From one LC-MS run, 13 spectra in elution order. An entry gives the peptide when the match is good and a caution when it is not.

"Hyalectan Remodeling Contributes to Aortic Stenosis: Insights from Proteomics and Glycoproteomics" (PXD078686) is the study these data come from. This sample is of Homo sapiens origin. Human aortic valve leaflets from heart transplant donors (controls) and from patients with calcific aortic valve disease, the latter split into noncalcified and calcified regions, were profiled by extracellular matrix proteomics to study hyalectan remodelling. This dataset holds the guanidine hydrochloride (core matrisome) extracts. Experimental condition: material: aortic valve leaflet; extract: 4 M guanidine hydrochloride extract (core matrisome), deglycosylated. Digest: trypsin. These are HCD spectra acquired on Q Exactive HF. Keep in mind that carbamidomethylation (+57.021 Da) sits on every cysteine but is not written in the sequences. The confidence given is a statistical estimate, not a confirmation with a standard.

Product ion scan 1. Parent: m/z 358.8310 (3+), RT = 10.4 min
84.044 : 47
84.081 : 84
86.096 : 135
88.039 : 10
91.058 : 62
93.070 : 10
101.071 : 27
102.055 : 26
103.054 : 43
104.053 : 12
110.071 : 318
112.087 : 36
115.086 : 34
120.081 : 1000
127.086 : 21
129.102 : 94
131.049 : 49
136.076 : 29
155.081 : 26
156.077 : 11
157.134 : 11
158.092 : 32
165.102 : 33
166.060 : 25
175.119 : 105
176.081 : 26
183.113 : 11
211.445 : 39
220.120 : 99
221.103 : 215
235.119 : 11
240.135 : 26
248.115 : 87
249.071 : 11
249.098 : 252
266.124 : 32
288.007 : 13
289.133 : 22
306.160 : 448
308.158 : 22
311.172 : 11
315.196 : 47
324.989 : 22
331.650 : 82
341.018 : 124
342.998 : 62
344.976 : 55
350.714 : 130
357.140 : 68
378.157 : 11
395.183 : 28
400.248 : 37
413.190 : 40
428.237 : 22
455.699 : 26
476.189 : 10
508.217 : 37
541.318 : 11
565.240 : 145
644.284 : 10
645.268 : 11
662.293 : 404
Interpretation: FQHPGSDMR (prob. 99%)
Chemical formula: C45H67N15O14S
Matched intensity: 60%
Bonds covered: 5 of 8
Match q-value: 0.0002
Order not shown by the fragments: F1-H3, S6-D7
Peaks accounted for:
immonium F 120.081
y2 306.160
y6 662.293
immonium H 110.071
y5 565.240
y1 175.119
y6++ 331.650
internal PGSD 357.140
immonium Q-NH3 84.044
b3 413.190
y4 508.217
immonium R-NH3 112.087
y1-NH3 158.092
internal QH 266.124
b3-H2O 395.183
immonium Q 101.071
internal PG 155.081
y8-NH3++ 455.699
y2-NH3 289.133
internal PG-CO 127.086
immonium M 104.053
y6-NH3 645.268
internal HP 235.119
immonium D 88.039
y6-H2O 644.284

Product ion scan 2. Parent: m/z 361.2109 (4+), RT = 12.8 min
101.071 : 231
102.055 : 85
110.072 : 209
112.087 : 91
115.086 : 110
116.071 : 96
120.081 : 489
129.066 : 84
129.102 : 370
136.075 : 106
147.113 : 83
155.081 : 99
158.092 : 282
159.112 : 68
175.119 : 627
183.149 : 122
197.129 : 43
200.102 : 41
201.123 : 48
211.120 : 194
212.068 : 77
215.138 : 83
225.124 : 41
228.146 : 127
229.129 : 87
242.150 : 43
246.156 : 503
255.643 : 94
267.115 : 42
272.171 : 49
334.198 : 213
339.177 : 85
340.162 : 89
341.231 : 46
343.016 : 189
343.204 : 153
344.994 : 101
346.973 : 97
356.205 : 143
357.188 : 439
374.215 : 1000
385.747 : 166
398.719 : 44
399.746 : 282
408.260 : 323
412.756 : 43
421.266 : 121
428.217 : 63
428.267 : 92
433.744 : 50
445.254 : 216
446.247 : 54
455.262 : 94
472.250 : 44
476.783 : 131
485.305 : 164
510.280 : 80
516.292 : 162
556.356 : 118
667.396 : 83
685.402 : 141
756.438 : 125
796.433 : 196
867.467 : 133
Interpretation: ARLSKELQAAQAR (prob. 99%)
Chemical formula: C60H108N22O19
Matched intensity: 55%
Bonds covered: 11 of 12
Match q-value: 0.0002
Order not shown by the fragments: A1-R2
Peaks accounted for:
y3 374.215
y1 175.119
y2 246.156
y3-NH3 357.188
y1-NH3 158.092
b7++ 399.746
immonium Q 101.071
y4 445.254
b6-H2O++ 334.198
b2-NH3 211.120
y5 516.292
b6++ 343.204
y3-H2O 356.205
b6 685.402
b2 228.146
b5 556.356
b8-NH3++ 455.262
b4 428.267
immonium R-NH3 112.087
y2-NH3 229.129
immonium E 102.055
b6-H2O 667.396
internal LS 201.123
b3 341.231
internal LQ 242.150
internal QA 200.102

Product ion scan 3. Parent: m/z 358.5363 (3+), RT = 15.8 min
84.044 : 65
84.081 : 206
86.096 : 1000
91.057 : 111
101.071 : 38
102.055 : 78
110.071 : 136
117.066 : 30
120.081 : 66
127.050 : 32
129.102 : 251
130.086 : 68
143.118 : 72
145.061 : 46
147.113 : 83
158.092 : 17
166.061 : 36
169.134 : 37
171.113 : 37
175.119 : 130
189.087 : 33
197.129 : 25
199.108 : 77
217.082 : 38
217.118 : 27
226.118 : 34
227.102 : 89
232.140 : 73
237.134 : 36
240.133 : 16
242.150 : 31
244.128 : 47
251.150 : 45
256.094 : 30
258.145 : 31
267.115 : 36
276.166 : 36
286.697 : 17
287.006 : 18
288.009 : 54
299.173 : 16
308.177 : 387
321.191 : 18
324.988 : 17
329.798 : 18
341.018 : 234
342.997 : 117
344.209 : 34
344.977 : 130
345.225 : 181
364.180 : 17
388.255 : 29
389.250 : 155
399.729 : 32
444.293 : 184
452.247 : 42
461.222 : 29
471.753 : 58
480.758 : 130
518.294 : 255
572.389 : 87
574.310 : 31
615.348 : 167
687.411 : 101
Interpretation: LGSEDKVLGR (prob. 99%)
Chemical formula: C45H80N14O16
Matched intensity: 45%
Bonds covered: 9 of 9
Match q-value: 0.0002
Order not shown by the fragments: none
Peaks accounted for:
immonium L/I 86.096
immonium K-NH3 84.081
y4 444.293
y3 345.225
y9++ 480.758
y1 175.119
y6 687.411
y5 572.389
immonium E 102.055
y2 232.140
a2 143.118
immonium E-H2O 84.044
y9-H2O++ 471.753
y8++ 452.247
b2 171.113
y6++ 344.209
y7-H2O++ 399.729
b3 258.145
y1-NH3 158.092
y5++ 286.697
b3-H2O 240.133

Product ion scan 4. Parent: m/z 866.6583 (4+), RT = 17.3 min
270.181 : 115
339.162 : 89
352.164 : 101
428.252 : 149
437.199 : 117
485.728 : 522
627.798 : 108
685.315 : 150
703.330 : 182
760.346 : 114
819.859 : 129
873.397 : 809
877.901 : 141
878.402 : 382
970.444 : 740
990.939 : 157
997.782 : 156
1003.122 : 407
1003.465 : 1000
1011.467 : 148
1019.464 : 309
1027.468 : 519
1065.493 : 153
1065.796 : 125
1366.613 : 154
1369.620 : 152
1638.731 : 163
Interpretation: no confident match

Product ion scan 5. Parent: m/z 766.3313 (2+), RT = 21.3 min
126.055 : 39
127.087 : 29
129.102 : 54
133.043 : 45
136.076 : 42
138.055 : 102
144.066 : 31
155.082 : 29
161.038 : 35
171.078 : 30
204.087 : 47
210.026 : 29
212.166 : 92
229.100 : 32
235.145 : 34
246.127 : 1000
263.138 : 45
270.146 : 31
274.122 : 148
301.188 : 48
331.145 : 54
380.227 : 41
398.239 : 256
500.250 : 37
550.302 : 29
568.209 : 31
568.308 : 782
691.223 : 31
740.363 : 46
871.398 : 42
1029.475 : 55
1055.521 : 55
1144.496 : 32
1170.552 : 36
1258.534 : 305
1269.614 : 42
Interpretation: CIGGDGTMGDP[+15.9949]GPPGK (prob. 99%)
Chemical formula: C61H98N18O24S2
Matched intensity: 78%
Bonds covered: 9 of 15
Order not shown by the fragments: C1-I2, G6-T7, G9-D10, P11-G12, P14-K16
Peaks accounted for:
a2 246.127
y6 568.308
y14 1258.534
y4 398.239
b2 274.122
y11 1029.475
y1-H2O 129.102
b3 331.145
y3 301.188
y8 740.363
a1 133.043
y9 871.398
y4-H2O 380.227
y12 1144.496
internal P[+15.9949]G 171.078
internal GP-CO 127.087
internal GP 155.082

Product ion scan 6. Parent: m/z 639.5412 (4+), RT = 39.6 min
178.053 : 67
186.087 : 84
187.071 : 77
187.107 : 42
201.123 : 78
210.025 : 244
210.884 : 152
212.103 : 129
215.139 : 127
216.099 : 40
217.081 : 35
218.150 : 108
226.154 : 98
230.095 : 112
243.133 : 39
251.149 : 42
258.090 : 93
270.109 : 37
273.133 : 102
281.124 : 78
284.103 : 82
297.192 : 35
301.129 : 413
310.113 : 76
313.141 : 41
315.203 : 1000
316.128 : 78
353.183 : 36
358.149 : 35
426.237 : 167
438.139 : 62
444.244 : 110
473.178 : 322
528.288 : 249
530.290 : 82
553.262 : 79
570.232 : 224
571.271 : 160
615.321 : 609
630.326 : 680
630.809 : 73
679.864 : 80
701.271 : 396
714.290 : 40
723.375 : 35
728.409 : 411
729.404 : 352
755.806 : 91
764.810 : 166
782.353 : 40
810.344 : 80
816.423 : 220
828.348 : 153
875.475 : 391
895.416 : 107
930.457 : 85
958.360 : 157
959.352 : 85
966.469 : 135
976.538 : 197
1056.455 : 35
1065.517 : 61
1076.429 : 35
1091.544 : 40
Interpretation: YHGDPMPCPKEDTPNSVWEPAK (prob. 99%)
Chemical formula: C112H163N29O36S2
Matched intensity: 54%
Bonds covered: 14 of 21
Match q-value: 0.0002
Order not shown by the fragments: Y1-H2, P7-C8, P9-D12, S16-V17, A21-K22
Peaks accounted for:
y3 315.203
y5 630.326
b2 301.129
b6 701.271
b4 473.178
b5 570.232
y7 816.423
y4-H2O 426.237
b13++ 764.810
internal PKEDT 571.271
b8 958.360
internal PN 212.103
internal PC-CO 230.095
y4 444.244
y2 218.150
a2 273.133
internal PK 226.154
internal PC 258.090
b13-H2O++ 755.806
y8 930.457
y2-NH3 201.123
internal WE 316.128
internal HGD 310.113
internal SV 187.107
b12++ 714.290
internal GDP 270.109
b18++ 1056.455
y3-H2O 297.192
internal DT 217.081
b3 358.149

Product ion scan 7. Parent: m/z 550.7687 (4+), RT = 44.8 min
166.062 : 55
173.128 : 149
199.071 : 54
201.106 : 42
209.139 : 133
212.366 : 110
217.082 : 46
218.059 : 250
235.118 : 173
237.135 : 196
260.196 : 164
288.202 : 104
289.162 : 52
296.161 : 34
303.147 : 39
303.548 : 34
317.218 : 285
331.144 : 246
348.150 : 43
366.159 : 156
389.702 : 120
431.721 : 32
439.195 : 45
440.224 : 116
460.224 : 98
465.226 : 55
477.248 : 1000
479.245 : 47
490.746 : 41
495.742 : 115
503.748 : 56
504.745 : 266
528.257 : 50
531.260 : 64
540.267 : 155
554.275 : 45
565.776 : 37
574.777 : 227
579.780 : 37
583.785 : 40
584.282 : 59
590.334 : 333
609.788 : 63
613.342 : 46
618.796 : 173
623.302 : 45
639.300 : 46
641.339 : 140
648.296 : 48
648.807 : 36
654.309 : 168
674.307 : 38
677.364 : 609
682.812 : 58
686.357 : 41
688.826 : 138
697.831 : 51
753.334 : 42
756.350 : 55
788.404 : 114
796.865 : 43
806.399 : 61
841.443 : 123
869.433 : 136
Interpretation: MPHVQYIHTEASESLCGLK (prob. 99%)
Chemical formula: C95H150N26O30S2
Matched intensity: 68%
Bonds covered: 14 of 18
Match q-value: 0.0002
Order not shown by the fragments: M1-H3, Q5-Y6, L18-K19
Peaks accounted for:
y4 477.248
y6 677.364
y5 590.334
y3 317.218
internal CG 218.059
internal LCG 331.144
internal HV 237.135
b10++ 618.796
internal PH 235.118
b11++ 654.309
y2 260.196
b3 366.159
b12-H2O++ 688.826
b7 869.433
internal HV-CO 209.139
a7 841.443
y7-H2O 788.404
y4-NH3 460.224
b10-H2O++ 609.788
y7 806.399
b8++ 503.748
b4 465.226
b6 756.350
internal SE-H2O 199.071
b12++ 697.831
internal HVQY 528.257
internal SE 217.082
internal HTEA 439.195
b9++ 554.275
b14-H2O++ 796.865
b3-H2O 348.150
a2 201.106
b13-H2O++ 753.334

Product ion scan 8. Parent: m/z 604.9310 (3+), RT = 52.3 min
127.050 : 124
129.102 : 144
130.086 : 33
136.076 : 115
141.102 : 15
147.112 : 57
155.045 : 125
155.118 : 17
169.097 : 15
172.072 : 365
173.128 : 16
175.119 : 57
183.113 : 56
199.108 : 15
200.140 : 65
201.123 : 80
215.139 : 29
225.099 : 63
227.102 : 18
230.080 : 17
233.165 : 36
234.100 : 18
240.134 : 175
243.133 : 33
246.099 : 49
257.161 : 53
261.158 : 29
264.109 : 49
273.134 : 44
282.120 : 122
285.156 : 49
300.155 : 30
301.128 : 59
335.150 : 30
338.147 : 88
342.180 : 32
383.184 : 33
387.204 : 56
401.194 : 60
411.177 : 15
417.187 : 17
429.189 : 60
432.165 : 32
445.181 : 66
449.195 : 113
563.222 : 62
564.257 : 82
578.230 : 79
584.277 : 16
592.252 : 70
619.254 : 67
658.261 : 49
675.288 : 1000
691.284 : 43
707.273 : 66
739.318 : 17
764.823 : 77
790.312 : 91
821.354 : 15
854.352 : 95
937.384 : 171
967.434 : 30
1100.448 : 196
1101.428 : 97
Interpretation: GNIFGSHYFDPENCR (prob. 99%)
Chemical formula: C79H109N23O25S
Matched intensity: 67%
Bonds covered: 12 of 14
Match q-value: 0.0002
Order not shown by the fragments: G1-N2, G5-S6
Peaks accounted for:
y5 675.288
b2 172.072
y8 1100.448
y7 937.384
b2-NH3 155.045
internal GSH 282.120
immonium Y 136.076
y3 449.195
y6 790.312
y5++ 338.147
y4 578.230
y12++ 764.823
y9++ 619.254
internal GSHY 445.181
y3++ 225.099
internal HYFD 563.222
internal FGSH 429.189
internal HY 301.128
y1 175.119
a3 257.161
y5-NH3 658.261
internal GSH-H2O 264.109
b3 285.156
internal HY-CO 273.134
y11++ 691.284
internal IF-CO 233.165
y3-NH3 432.165
y2 335.150
internal IF 261.158
internal PE 227.102
y13++ 821.354
internal PE-CO 199.108

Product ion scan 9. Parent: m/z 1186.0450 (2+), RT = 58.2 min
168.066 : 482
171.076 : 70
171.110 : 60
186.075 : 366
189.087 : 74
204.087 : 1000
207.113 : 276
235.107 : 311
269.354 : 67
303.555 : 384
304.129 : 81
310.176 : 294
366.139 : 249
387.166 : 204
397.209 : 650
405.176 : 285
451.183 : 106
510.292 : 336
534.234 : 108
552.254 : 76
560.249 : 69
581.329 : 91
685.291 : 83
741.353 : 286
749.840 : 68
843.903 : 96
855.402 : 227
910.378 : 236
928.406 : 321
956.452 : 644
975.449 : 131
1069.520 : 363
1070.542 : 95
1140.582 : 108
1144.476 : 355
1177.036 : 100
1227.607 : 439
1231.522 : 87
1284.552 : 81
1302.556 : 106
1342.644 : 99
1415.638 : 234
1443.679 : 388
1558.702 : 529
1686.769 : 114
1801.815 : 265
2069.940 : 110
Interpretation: SFSTFDKDTDSAITNCALSYK (prob. 99%)
Chemical formula: C102H155N25O38S
Matched intensity: 70%
Bonds covered: 16 of 20
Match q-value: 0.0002
Order not shown by the fragments: S1-F2, S3-F5, Y20-K21
Peaks accounted for:
y3 397.209
y8 956.452
y14 1558.702
y11 1227.607
y13 1443.679
y9 1069.520
b10 1144.476
y4 510.292
b8 928.406
b2 235.107
y2 310.176
y6 741.353
b4-H2O 405.176
a2 207.113
y16 1801.815
b8-H2O 910.378
b13 1415.638
y7 855.402
y15 1686.769
y10 1140.582
internal STFD 451.183
b12 1302.556
p-H2O++ 1177.036
y12 1342.644
y15++ 843.903
y5 581.329
b11 1231.522
b6 685.291
b12-H2O 1284.552
b3-H2O 304.129
b5-H2O 552.254
internal ST 189.087
internal ST-H2O 171.076
b14-H2O++ 749.840

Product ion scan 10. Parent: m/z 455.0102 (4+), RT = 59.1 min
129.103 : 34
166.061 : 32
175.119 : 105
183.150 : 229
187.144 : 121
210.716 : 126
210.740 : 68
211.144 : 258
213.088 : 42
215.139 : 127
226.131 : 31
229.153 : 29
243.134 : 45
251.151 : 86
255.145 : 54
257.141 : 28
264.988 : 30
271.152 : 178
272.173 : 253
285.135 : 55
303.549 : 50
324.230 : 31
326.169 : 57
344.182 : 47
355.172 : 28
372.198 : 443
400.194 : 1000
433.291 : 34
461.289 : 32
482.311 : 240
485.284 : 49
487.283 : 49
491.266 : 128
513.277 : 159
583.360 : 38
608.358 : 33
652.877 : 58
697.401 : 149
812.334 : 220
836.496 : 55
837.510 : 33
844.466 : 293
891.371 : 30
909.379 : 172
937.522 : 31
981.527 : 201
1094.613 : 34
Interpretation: RNEIPLIHFNTPIPR (prob. 99%)
Chemical formula: C83H133N25O21
Matched intensity: 78%
Bonds covered: 11 of 14
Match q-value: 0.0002
Order not shown by the fragments: R1-N2, P5-L6, P12-I13
Peaks accounted for:
b3 400.194
a3 372.198
y7 844.466
internal IP 211.144
y2 272.173
y4 482.311
internal IP-CO 183.150
y8 981.527
b2 271.152
b4 513.277
y6 697.401
y8++ 491.266
internal EI-CO 215.139
y1 175.119
internal IH 251.151
y11++ 652.877
internal HF 285.135
b7 836.496
y2-NH3 255.145
a4 485.284
b8++ 487.283
internal EI 243.134
y5 583.360
y9 1094.613
internal PLIHF 608.358
internal PLIH 461.289
internal IPL 324.230
b4++ 257.141

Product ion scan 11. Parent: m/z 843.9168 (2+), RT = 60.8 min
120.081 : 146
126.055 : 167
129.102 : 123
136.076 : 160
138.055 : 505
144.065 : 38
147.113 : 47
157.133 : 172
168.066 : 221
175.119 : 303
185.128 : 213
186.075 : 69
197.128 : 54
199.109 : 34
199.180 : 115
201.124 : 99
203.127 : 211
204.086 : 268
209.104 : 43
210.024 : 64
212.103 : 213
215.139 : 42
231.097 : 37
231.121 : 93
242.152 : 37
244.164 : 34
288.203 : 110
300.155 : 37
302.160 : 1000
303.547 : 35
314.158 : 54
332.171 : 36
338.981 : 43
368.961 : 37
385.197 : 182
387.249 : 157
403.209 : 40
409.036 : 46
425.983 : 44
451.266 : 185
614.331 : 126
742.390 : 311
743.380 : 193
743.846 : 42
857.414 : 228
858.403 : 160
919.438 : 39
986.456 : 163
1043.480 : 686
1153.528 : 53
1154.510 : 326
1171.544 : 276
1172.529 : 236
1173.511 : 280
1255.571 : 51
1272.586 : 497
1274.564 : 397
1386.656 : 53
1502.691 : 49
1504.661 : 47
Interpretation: KSNQERSNECLPPK (prob. 90%)
Chemical formula: C68H115N23O25S
Matched intensity: 8%
Bonds covered: 5 of 13
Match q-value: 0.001
Order not shown by the fragments: K1-R6, N8-E9, C10-P12
Peaks accounted for:
y7 857.414
b6 743.380
y5 614.331
y1-H2O 129.102
y1 147.113
b2-NH3 199.109
y2 244.164

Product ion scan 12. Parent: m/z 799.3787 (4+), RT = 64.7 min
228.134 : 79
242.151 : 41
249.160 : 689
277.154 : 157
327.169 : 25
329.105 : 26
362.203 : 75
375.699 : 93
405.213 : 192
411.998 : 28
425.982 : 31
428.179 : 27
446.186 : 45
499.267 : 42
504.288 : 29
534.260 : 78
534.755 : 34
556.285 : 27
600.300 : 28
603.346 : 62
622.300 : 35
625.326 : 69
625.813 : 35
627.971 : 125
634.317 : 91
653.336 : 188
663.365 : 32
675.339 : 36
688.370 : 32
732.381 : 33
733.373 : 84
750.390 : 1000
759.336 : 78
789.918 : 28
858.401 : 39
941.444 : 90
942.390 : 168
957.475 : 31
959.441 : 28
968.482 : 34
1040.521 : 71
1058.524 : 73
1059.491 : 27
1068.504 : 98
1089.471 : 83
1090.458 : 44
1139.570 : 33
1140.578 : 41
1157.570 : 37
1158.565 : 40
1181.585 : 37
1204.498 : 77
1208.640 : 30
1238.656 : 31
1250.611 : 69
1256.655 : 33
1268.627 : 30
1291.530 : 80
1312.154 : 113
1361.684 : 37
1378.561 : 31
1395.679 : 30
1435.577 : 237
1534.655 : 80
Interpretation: unidentified

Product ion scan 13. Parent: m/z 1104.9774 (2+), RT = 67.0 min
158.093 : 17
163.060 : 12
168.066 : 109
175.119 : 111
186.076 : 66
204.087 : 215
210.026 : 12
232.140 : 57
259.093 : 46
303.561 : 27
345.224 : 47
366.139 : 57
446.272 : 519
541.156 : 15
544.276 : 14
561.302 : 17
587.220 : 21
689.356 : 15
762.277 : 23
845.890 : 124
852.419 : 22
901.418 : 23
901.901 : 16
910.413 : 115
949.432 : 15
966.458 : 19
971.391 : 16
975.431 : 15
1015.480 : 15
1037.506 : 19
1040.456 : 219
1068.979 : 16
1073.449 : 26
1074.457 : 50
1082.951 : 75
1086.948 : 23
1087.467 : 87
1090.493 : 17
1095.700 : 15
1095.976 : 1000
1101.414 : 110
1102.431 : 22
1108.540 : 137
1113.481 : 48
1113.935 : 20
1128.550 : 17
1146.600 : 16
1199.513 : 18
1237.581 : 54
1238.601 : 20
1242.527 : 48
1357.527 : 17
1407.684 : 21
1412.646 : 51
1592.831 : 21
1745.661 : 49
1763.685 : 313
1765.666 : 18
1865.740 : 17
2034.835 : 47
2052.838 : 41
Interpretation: YGSWTEECQEYSKDTLGR (prob. 90%)
Chemical formula: C94H137N25O35S
Matched intensity: 50%
Bonds covered: 5 of 17
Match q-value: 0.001
Order not shown by the fragments: Y1-K13
Peaks accounted for:
p-H2O++ 1095.976
y4 446.272
b14 1763.685
y1 175.119
y2 232.140
b14-H2O 1745.661
y3 345.224
b17 2034.835
internal EE 259.093
y1-NH3 158.093
y5 561.302
y5-NH3 544.276